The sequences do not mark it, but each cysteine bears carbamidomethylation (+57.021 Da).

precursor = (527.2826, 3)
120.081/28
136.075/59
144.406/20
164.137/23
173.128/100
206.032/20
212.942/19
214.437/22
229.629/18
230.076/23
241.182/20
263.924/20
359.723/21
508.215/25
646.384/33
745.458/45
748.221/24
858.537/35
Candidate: SLYDNELVTEIKR
Reliability: high
Elemental formula: C69H114N18O24
Calculated monoisotopic mass: 1578.8253 Da
Intensity explained: 53%
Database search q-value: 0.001
Observed mass: 1578.826 Da
Residues whose order the peaks leave open: S1-E6, T9-R13
Labelled peaks:
ion	m/z
y5	646.384
y6	745.458
y7	858.537
a2	173.128
internal-DN	230.076
imm(Y)	136.075

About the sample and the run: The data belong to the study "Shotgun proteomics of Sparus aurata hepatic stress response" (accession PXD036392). Sample from Sparus aurata. For digestion, trypsin was used. MS instrument: Q Exactive.